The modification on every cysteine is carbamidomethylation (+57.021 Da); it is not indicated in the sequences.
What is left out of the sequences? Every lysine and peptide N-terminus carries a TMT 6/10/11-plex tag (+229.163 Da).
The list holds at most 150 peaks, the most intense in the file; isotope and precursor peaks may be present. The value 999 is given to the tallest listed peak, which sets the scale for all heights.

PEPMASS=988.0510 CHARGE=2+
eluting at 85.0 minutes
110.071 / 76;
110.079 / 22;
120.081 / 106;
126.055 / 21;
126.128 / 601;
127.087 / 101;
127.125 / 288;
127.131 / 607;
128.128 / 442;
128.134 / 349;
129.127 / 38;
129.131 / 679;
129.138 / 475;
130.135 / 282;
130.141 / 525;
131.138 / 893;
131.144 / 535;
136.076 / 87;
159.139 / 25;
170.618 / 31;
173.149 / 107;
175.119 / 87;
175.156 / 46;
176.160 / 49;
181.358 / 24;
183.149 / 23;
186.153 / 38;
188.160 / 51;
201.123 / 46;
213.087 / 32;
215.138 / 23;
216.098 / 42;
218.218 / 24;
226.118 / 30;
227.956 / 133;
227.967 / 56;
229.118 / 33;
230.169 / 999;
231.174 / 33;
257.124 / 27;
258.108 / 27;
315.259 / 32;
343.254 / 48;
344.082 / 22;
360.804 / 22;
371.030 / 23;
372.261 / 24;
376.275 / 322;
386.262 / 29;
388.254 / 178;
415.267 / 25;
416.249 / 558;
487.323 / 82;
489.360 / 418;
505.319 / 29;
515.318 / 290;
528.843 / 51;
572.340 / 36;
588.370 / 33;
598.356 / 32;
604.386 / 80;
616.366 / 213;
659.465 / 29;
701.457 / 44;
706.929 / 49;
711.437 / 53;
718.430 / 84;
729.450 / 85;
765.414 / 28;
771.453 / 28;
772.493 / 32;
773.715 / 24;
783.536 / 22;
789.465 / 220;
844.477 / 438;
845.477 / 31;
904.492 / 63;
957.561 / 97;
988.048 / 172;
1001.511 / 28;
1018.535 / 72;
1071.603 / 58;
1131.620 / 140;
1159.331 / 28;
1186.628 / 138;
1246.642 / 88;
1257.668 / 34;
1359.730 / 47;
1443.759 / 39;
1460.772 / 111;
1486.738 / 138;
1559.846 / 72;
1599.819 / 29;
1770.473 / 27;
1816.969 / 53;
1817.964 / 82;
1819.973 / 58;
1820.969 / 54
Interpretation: WVTLDLNDANDLK
Assignment confidence: 99%
Close rivals: none
Formula: C83[13C]8H145N19[15N]2O27 | Error: +2.4 ppm | Explained intensity: 84% | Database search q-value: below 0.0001 | Protein: Glycylpeptide N-tetradecanoyltransferase (Nmt, O61613) | Protein positions: 134-146 | Protein's organism: Drosophila melanogaster
Identified fragments: 126.128 [reporter ion]; 127.125 [reporter ion]; 127.131 [reporter ion]; 128.128 [reporter ion]; 128.134 [reporter ion]; 129.127 [reporter ion]; 129.131 [reporter ion]; 129.138 [reporter ion]; 130.135 [reporter ion]; 130.141 [reporter ion]; 131.138 [reporter ion]; 131.144 [reporter ion]; 201.123 [int(VT)]; 215.138 [int(TL)]; 229.118 [int(LD)]; 230.169 [whole tag]; 231.174 [whole tag M+1]; 376.275 [y1]; 388.254 [a1]; 416.249 [b1]; 487.323 [a2]; 489.360 [y2]; 515.318 [b2]; 588.370 [a3]; 598.356 [b3-H2O]; 604.386 [y3]; 616.366 [b3]; 701.457 [a4]; 711.437 [b4-H2O]; 718.430 [y4]; 729.450 [b4]; 771.453 [y5-H2O]; 789.465 [y5]; 844.477 [b5]; 845.477 [b5 M+1]; 904.492 [y6]; 957.561 [b6]; 988.048 [prec²⁺]; 1001.511 [y7-NH3]; 1018.535 [y7]; 1071.603 [b7]; 1131.620 [y8]; 1186.628 [b8]; 1246.642 [y9]; 1257.668 [b9]; 1359.730 [y10]; 1443.759 [y11-NH3]; 1460.772 [y11]; 1486.738 [b11]; 1559.846 [y12]; 1599.819 [b12]

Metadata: This one is from Drosophila melanogaster. Recorded for this sample: material: embryos; time: 18-24 h after egg laying; extract: anti-HA immunoprecipitation; mixed conditions: BRWD3-HA IP and Oregon-R control IP, 3 replicates each. The proteins were cleaved with trypsin. Fragmentation by HCD; spectra measured on Orbitrap Fusion.